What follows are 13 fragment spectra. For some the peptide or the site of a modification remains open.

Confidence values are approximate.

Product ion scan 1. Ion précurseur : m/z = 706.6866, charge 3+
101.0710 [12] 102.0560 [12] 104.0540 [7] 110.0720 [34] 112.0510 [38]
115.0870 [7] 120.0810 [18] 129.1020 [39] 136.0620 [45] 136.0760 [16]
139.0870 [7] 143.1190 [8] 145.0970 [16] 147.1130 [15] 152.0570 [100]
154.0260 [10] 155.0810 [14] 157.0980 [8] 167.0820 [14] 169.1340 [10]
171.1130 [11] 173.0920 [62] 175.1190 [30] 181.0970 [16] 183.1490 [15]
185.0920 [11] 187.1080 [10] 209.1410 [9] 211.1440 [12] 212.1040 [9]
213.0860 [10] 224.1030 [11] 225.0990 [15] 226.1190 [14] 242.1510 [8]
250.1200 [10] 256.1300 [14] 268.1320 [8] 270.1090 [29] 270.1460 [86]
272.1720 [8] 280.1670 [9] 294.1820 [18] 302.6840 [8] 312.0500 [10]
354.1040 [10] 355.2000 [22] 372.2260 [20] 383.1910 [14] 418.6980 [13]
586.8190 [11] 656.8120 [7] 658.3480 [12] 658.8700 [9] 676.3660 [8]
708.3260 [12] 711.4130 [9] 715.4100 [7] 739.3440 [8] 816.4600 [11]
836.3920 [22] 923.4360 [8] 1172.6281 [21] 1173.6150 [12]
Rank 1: TAT(ph)PLPDGLPSTATTNKPGAK
Match probability: 0.85
Alternatives: T(ph)ATPLPDGLPSTATTNKPGAK, 0.05
The fragments leave the site open.
Mods: phosphorylation on T3; Molecular formula: C88H149N24O34P; Protein match: Mediator of RNA polymerase II transcription subunit 6 (med-6, Q9HED8); Residues: 207-227; Observed mass: 2117.038 Da
Fragment matches, assuming the first: b2 173.0920; y1-H2O 129.1020; PDG internal 270.1090; y4-NH3 355.2000; y12 1172.6281; y4 372.2260; a2 145.0970; y1 147.1130; b3-H3PO4 256.1300; b2-H2O 155.0810; LPDG internal 383.1910; PGA internal 226.1190; y12 2+ 586.8190; y8 816.4600; b3 354.1040; y5-NH3 2+ 242.1510; y7 715.4100

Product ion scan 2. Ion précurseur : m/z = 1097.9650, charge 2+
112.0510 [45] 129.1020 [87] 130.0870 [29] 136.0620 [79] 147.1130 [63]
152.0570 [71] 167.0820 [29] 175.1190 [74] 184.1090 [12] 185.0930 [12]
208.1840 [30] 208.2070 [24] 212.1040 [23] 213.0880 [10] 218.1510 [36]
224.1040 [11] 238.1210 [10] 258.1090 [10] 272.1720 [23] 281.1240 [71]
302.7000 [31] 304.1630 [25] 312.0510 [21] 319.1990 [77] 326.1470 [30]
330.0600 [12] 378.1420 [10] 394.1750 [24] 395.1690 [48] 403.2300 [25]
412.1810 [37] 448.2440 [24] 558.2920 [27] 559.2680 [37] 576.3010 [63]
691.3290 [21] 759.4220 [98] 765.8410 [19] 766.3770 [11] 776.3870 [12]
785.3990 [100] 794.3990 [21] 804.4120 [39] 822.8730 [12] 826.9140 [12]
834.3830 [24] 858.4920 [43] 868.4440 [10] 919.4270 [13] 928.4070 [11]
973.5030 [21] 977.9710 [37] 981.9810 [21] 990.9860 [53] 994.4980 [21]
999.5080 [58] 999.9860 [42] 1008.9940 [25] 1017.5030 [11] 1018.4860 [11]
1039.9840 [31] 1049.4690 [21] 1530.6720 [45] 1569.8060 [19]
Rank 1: TGSTT(ph)PS(ph)AGRSLDLDQETAK
Match probability: 0.20
Alternatives: TGSTT(ph)PSAGRS(ph)LDLDQETAK, 0.15; T(ph)GSTTPS(ph)AGRSLDLDQETAK, 0.15; TGS(ph)TTPS(ph)AGRSLDLDQETAK, 0.10
The fragments leave the site open.
Observed mass: 2193.915 Da
Fragment matches, assuming the first: y15-H3PO4 2+ 785.3990; y1-H2O 129.1020; y3 319.1990; y5 576.3010; y1 147.1130; y7 804.4120; y2 218.1510; y1-NH3 130.0870; y5-H2O 558.2920; y15 2+ 834.3830; y4 448.2440; y6 691.3290; y15-H3PO4 1569.8060

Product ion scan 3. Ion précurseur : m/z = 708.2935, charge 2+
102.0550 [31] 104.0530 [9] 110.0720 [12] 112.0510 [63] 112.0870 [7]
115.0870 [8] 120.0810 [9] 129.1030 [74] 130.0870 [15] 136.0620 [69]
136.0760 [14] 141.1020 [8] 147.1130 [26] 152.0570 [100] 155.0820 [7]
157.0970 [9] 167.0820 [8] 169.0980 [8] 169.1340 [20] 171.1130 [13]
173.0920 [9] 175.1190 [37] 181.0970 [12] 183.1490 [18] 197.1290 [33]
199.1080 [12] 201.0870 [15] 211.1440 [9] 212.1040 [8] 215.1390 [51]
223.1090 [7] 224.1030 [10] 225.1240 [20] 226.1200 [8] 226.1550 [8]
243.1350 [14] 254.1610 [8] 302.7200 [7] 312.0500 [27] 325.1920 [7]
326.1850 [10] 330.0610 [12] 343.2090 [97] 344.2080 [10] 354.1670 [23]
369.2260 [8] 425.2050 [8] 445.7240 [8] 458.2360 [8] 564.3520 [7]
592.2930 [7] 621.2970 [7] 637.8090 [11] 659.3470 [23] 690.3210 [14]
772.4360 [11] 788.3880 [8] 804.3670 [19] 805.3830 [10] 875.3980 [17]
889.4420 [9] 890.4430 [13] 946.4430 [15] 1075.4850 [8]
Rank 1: ELEAANS(ph)YDPAR
Match probability: 0.99
Mods: phosphorylation on S7; Molecular formula: C56H87N16O25P; Protein match: Pre-rRNA processing protein Esf1 (NCU04485, Q7RYC2); Residues: 122-133; Observed mass: 1414.572 Da
Fragment matches: y3 343.2090; a2 215.1390; y1 175.1190; a1 102.0550; b3-H2O 354.1670; b2-H2O 225.1240; y7-H3PO4 804.3670; y8-H3PO4 875.3980; y9-H3PO4 946.4430; Y immonium 136.0760; b2 243.1350; y6-H3PO4 690.3210; y3-NH3 326.1850; y4 458.2360; y10-H3PO4 1075.4850; b4-H2O 425.2050; R-NH3 immonium 112.0870; y5 621.2970

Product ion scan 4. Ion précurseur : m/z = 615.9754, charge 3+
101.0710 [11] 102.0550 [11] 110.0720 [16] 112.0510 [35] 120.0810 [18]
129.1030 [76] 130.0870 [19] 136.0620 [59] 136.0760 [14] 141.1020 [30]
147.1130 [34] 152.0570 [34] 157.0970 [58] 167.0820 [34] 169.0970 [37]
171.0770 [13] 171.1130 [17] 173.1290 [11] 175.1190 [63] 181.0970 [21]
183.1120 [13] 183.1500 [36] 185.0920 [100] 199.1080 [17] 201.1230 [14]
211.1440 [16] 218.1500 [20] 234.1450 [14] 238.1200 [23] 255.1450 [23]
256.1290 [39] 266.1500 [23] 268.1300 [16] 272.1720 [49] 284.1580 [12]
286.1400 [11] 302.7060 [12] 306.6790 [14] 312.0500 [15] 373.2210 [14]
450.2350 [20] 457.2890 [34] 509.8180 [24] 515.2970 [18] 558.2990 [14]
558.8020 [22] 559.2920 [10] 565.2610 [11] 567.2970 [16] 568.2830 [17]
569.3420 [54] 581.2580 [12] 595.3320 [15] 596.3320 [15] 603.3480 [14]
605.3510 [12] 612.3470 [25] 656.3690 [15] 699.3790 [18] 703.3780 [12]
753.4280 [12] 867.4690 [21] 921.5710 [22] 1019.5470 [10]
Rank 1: SPAPSVPTSPTLSS(ph)PGKR
Match probability: 0.15
Alternatives: SPAPSVPTS(ph)PTLSSPGKR, 0.15; SPAPSVPT(ph)SPTLSSPGKR, 0.10; SPAPS(ph)VPTSPTLSSPGKR, 0.10
The fragments leave the site open.
Observed mass: 1844.904 Da
Fragment matches, assuming the first: b2 185.0920; y1 175.1190; a2 157.0970; b3 256.1290; y4 457.2890; b2-H2O 167.0820; PAP internal 266.1500; b3-H2O 238.1200; PTS-H2O internal 268.1300; PSV internal 284.1580; PTS internal 286.1400

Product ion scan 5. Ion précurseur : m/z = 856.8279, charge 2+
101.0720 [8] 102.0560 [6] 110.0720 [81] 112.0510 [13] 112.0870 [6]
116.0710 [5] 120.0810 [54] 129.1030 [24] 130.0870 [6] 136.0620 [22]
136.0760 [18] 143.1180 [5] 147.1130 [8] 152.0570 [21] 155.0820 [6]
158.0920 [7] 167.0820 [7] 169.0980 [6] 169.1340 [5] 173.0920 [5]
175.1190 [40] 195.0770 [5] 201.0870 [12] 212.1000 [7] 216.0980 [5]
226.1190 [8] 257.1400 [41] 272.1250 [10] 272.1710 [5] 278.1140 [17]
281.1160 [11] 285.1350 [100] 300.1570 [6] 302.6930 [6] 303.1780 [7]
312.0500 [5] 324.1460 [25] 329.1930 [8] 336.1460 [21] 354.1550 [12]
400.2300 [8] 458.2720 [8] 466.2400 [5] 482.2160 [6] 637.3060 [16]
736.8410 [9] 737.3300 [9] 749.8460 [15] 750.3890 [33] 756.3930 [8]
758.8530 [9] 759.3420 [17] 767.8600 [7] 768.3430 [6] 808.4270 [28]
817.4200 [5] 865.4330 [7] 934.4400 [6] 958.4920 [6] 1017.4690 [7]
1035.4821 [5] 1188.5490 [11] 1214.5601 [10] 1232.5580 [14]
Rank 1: HFS(ph)QTS(ph)DLGNYQR
Match probability: 0.80
Alternatives: HFS(ph)QT(ph)SDLGNYQR, 0.15
The fragments leave the site open.
Protein match: Phospholipid-transporting ATPase (NCU00352, Q7RZL3); Residues: 106-118; Observed mass: 1711.641 Da
Fragment matches, assuming the first: b2 285.1350; H immonium 110.0720; F immonium 120.0810; a2 257.1400; y1 175.1190; y6 750.3890; Y immonium 136.0760; NY internal 278.1140; y5 637.3060; b3-H3PO4 354.1550; Q immonium 101.0720; y2 303.1780; y1-NH3 158.0920; b4-H3PO4 482.2160; y8-H3PO4 934.4400; R-NH3 immonium 112.0870; y9-H3PO4 1035.4821; y3 466.2400

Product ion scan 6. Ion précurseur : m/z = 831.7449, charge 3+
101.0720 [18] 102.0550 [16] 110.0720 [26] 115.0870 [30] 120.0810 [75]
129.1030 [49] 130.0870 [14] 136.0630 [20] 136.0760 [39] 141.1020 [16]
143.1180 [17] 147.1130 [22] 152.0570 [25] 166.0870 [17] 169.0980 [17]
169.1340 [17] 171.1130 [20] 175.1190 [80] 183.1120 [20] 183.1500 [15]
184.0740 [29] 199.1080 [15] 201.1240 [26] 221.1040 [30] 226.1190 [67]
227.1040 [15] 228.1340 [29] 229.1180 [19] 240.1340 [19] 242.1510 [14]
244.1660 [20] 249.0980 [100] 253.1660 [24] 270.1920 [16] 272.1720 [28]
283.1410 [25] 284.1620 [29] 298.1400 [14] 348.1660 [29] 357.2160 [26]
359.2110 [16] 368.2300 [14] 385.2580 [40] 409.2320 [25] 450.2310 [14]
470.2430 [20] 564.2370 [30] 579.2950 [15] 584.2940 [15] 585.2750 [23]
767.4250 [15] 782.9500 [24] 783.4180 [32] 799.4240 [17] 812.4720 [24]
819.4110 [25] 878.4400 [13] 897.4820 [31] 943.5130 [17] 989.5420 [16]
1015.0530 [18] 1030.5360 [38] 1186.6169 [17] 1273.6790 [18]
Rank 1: LRPTSGTTT(ph)PQSGVSMANLEPLR
Match probability: 0.40
Alternatives: LRPTSGTT(ph)TPQSGVSMANLEPLR, 0.15; LRPTS(ph)GTTTPQSGVSMANLEPLR, 0.15; LRPTSGT(ph)TTPQSGVSMANLEPLR, 0.10
The fragments leave the site open.
Observed mass: 2492.213 Da
Fragment matches, assuming the first: y1 175.1190; y3 385.2580; y9 1030.5360; b9-H3PO4 897.4820; b2-NH3 253.1660; y7 812.4720; y12 1273.6790; Q immonium 101.0720; y11 1186.6169; y8 943.5130; E immonium 102.0550; b2 270.1920; y3-NH3 368.2300

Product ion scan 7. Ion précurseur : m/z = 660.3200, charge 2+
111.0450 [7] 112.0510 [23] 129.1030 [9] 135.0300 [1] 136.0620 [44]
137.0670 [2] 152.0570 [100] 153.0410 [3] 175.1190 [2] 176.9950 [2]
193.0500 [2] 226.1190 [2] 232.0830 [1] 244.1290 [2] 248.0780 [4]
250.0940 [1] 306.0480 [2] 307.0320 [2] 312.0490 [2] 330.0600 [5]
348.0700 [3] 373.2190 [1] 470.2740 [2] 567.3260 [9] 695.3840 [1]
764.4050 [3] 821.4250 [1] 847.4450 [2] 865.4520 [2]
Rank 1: LDKTS(ph)QPPPTR
Match probability: 0.75
Alternatives: LDKT(ph)SQPPPTR, 0.15
The fragments leave the site open.
Protein match: JmjC domain-containing protein (dmm-1, Q1K4Y2); Residues: 882-892; Observed mass: 1318.625 Da
Fragment matches, assuming the first: y5 567.3260; y7-H3PO4 764.4050; y1 175.1190; y4 470.2740; y8-H3PO4 865.4520; y6 695.3840; y3 373.2190

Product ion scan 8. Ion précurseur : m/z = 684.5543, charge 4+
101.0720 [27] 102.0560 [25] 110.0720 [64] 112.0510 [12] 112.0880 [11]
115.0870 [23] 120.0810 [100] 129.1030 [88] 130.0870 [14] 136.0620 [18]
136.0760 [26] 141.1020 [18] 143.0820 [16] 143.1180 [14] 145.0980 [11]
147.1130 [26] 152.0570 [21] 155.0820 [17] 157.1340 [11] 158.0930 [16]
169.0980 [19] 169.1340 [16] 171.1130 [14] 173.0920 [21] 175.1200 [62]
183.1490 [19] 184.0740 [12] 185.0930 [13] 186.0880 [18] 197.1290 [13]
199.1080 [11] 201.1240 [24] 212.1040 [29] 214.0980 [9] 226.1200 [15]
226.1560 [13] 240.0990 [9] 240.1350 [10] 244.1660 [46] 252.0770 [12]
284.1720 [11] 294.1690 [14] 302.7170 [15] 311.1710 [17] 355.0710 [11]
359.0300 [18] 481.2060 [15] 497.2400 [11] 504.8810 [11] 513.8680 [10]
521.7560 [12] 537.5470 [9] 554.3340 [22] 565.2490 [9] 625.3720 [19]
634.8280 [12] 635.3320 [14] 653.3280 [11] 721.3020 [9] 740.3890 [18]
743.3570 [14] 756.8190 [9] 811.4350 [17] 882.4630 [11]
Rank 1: RHS(ph)SDKGSTHS(ph)AQAAATAADAPNVPK
Match probability: 0.20
Alternatives: RHSS(ph)DKGSTHS(ph)AQAAATAADAPNVPK, 0.15; RHS(ph)SDKGS(ph)THSAQAAATAADAPNVPK, 0.10; RHSS(ph)DKGS(ph)THSAQAAATAADAPNVPK, 0.10
The fragments leave the site open.
Observed mass: 2734.188 Da
Fragment matches, assuming the first: y1-H2O 129.1030; H immonium 110.0720; y2 244.1660; Q immonium 101.0720; y1 147.1130; y5 554.3340; y6 625.3720; y7 740.3890; PNV internal 311.1710; y8 811.4350; y1-NH3 130.0870; b2 294.1690; y2-H2O 226.1560; R-NH3 immonium 112.0880; y9 882.4630; b13 3+ 513.8680; b14 3+ 537.5470; b13-H3PO4 2+ 721.3020; b14-H3PO4 2+ 756.8190; b5-H3PO4 565.2490

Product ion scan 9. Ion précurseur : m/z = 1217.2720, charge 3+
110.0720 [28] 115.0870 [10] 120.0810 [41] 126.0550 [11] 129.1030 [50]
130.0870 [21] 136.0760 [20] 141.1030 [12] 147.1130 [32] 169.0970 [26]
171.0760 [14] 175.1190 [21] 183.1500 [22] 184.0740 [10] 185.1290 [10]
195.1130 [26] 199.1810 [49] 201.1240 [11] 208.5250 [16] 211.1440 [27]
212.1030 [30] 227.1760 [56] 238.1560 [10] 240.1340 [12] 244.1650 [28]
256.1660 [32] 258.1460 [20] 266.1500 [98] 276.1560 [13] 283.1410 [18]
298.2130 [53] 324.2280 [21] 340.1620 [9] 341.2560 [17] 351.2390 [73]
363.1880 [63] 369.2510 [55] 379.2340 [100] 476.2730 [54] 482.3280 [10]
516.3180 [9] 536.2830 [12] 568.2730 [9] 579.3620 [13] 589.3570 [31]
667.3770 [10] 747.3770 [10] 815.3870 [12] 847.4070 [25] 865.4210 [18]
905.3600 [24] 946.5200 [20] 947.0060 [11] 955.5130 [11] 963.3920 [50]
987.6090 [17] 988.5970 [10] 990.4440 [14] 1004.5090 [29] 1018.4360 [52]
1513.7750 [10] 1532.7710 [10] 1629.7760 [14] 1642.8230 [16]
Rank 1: GTSSSSSSSHIPLLSTLPPAIPNAGLTLPGHS(ph)SSSPK
Match probability: 0.15
Alternatives: GTSSSSSSSHIPLLSTLPPAIPNAGLTLPGHSSSS(ph)PK, 0.15; GTSSSSSSSHIPLLSTLPPAIPNAGLTLPGHSS(ph)SSPK, 0.15; GTSSSSSSSHIPLLSTLPPAIPNAGLTLPGHSSS(ph)SPK, 0.10
The fragments leave the site open.
Observed mass: 3648.794 Da
Fragment matches, assuming the first: LPPA internal 379.2340; PPA internal 266.1500; b11 1018.4360; y9 963.3920; y1-H2O 129.1030; y1 147.1130; y20 2+ 1004.5090; H immonium 110.0720; y2 244.1650; b10 905.3600; y1-NH3 130.0870; IPL internal 324.2280; y9-H3PO4 865.4210; PNA internal 283.1410; b17 1642.8230; a11 990.4440; y16 1629.7760; y16 2+ 815.3870; y20-H3PO4 2+ 955.5130; PNAG internal 340.1620

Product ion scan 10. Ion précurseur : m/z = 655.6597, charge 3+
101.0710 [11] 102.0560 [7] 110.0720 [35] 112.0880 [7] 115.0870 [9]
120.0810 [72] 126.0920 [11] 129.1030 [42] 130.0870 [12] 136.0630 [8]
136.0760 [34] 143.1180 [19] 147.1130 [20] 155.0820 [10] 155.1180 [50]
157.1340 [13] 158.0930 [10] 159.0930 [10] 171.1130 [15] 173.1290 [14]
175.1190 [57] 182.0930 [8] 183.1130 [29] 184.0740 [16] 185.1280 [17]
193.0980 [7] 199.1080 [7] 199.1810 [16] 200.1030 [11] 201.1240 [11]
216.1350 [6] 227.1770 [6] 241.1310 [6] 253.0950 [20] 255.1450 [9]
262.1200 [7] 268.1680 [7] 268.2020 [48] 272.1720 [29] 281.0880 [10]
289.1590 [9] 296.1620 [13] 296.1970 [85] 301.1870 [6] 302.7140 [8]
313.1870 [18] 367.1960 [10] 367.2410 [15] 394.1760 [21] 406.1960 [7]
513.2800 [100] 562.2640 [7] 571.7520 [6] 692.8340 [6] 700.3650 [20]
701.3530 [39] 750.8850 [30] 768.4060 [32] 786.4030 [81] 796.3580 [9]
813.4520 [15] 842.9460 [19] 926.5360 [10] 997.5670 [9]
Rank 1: S(ph)LIAVFNDTRPYGYLR
Match probability: 0.90
Mods: phosphorylation on S1; Molecular formula: C87H134N23O27P; Protein match: Phosphodiesterase (acon-2, U9W570); Residues: 218-233; Observed mass: 1963.957 Da
Fragment matches: y8 2+ 513.2800; b3-H3PO4 296.1970; y13 2+ 786.4030; F immonium 120.0810; y1 175.1190; y11 2+ 701.3530; Y immonium 136.0760; y6 768.4060; y12 2+ 750.8850; b2-H3PO4 183.1130; b3 394.1760; a2 253.0950; y14 2+ 842.9460; AV-CO internal 143.1180; IA internal 185.1280; LI-CO internal 199.1810; AV internal 171.1130; IA-CO internal 157.1340; b2 281.0880; y1-NH3 158.0930; R-NH3 immonium 112.0880; FN internal 262.1200; y11-NH3 2+ 692.8340; LI internal 227.1770

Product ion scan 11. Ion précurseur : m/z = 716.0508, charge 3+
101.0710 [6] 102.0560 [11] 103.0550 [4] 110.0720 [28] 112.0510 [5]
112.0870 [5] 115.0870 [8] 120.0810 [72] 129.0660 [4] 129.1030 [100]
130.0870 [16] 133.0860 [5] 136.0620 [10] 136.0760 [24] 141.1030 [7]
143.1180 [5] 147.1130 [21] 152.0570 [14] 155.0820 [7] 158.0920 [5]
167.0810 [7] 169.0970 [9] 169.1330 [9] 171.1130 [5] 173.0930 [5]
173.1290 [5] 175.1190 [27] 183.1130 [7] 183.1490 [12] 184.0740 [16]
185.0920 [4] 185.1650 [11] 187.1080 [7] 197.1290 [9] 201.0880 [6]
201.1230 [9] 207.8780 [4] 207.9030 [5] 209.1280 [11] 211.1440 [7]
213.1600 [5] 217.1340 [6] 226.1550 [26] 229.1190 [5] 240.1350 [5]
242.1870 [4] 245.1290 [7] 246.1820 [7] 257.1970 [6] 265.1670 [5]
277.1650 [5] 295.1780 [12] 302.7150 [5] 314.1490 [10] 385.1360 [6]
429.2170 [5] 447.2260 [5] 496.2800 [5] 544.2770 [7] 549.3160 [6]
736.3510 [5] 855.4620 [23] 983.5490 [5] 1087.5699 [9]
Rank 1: KPS(ph)PFVEAVKKPVYSYVK
Match probability: 0.90
Mods: phosphorylation on S3; Molecular formula: C100H157N22O28P; Protein match: DUF500 and UBA/TS-N domain-containing protein (NCU05881, Q7S527); Residues: 373-390; Observed mass: 2145.131 Da
Fragment matches: y1-H2O 129.1030; F immonium 120.0810; b2 226.1550; Y immonium 136.0760; y7 855.4620; y1 147.1130; y1-NH3 130.0870; b3-H3PO4 295.1780; b2-NH3 209.1280; E immonium 102.0560; PFVEA internal 544.2770; y2 246.1820; y8 983.5490; y4 496.2800; b6 736.3510; FVEA internal 447.2260

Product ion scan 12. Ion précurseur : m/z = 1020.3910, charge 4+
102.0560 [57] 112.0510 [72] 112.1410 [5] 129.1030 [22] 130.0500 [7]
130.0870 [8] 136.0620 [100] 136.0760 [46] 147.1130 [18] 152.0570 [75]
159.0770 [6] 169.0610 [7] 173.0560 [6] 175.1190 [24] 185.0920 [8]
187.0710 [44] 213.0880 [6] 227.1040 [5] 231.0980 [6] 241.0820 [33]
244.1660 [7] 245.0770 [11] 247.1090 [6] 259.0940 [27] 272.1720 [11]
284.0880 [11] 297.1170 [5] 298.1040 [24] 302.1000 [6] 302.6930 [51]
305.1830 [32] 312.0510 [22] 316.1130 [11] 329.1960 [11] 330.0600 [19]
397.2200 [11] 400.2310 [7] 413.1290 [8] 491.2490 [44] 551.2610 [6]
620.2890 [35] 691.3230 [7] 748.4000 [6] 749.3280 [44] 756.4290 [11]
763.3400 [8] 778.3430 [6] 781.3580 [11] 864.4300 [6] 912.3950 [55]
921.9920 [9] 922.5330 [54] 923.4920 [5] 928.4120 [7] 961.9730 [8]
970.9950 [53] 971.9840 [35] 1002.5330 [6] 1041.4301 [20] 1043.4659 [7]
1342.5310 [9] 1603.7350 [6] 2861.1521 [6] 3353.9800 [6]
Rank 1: ETPTS(ph)HQPEAQDDVSM(ox)ADAGEEGEEGDEEYEEGEGTK
Match probability: 0.35
Alternatives: ETPTSHQPEAQDDVS(ph)M(ox)ADAGEEGEEGDEEYEEGEGTK, 0.25; ETPT(ph)SHQPEAQDDVSM(ox)ADAGEEGEEGDEEYEEGEGTK, 0.20; ET(ph)PTSHQPEAQDDVSM(ox)ADAGEEGEEGDEEYEEGEGTK, 0.10
The fragments leave the site open.
Protein match: DNA-directed RNA polymerases I and III subunit RPAC2 (NCU00419, Q7RYP4); Residues: 18-54; Observed mass: 4077.535 Da
Fragment matches, assuming the first: a1 102.0560; y8 912.3950; Y immonium 136.0760; y7 749.3280; y5 491.2490; y6 620.2890; y3 305.1830; GEE-H2O internal 298.1040; y1-H2O 129.1030; y9 1041.4301; y1 147.1130; EGD-H2O internal 284.0880; GEE internal 316.1130; y12 1342.5310; b7-H3PO4 763.3400; y1-NH3 130.0870; b2-H2O 213.0880; b2 231.0980; EGD internal 302.1000

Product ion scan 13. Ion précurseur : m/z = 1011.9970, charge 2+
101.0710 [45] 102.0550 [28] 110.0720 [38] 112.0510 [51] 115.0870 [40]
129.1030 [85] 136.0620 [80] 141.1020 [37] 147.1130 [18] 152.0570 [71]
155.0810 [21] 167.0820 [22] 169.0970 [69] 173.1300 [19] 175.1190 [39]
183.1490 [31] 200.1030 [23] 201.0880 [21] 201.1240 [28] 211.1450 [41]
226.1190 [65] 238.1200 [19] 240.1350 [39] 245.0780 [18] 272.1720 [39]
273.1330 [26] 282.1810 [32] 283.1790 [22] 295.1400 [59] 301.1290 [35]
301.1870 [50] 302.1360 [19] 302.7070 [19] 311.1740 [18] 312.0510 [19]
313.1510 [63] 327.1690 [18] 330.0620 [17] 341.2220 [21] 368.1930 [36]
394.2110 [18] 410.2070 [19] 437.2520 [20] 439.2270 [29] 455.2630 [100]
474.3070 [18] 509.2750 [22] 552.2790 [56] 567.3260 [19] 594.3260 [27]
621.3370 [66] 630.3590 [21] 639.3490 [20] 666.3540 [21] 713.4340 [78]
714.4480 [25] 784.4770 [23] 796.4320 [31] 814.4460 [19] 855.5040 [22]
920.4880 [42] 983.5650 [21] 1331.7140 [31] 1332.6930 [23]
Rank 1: LPAPSQPVSQPTTPS(ph)PGPGK
Match probability: 0.50
Alternatives: LPAPSQPVSQPTT(ph)PSPGPGK, 0.25; LPAPSQPVSQPT(ph)TPSPGPGK, 0.10
The fragments leave the site open.
Protein match: non-specific serine/threonine protein kinase (stk-38, Q7SBC1); Residues: 387-406; Observed mass: 2021.979 Da
Fragment matches, assuming the first: y5 455.2630; y1-H2O 129.1030; y7-H3PO4 621.3370; PSQ internal 313.1510; PSQ-H2O internal 295.1400; y3 301.1870; Q immonium 101.0710; y10-H3PO4 920.4880; b2 211.1450; b3 282.1810; y14-H3PO4 1331.7140; a2 183.1490; b6 594.3260; PSQPV internal 509.2750; y3-H2O 283.1790; y14-H3PO4 2+ 666.3540; PSQP internal 410.2070; QPT internal 327.1690; y1 147.1130

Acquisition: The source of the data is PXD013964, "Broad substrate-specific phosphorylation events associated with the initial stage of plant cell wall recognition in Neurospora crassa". Sample from Neurospora crassa. The peptides result from digestion with trypsin. Acquired on Q Exactive.